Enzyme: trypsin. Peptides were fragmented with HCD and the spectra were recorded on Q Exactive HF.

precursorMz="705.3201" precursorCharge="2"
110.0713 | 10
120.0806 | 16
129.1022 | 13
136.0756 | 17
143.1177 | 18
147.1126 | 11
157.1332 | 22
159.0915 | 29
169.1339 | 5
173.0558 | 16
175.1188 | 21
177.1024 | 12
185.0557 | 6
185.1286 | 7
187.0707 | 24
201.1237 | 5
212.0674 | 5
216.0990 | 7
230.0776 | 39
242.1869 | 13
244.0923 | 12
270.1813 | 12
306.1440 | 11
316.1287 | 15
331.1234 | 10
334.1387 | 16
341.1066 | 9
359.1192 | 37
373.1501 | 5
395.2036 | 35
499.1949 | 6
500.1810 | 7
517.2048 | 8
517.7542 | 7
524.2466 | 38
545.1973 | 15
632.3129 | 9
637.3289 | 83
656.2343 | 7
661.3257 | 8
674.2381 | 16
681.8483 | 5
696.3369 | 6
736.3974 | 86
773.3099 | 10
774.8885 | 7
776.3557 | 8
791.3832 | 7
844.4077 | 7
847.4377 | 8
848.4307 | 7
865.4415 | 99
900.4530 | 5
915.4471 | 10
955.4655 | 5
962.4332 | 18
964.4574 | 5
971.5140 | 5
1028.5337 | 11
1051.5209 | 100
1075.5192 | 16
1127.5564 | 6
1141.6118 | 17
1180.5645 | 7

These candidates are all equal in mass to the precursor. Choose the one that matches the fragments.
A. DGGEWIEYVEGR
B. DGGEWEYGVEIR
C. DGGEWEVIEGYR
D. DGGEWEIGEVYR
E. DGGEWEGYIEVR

DGGEWEVIEGYR, choice C.

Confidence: 99%
Identified fragments:
- 175.1188: y1
- 395.2036: y3
- 524.2466: y4
- 637.3289: y5
- 736.3974: y6
- 865.4415: y7
- 1051.5209: y8
- 1180.5645: y9
- 173.0558: b2
- 230.0776: b3
- 359.1192: b4
- 545.1973: b5
- 674.2381: b6
- 773.3099: b7
- 847.4377: y7-H2O
- 517.7542: y8-NH3^2+
- 212.0674: b3-H2O
- 341.1066: b4-H2O
- 656.2343: b6-H2O
- 331.1234: a4
- 517.2048: a5
- 187.0707: internal GE
- 244.0923: internal GGE
- 316.1287: internal EW
- 373.1501: internal GEW
- 136.0756: imm(Y)
- 159.0915: imm(W)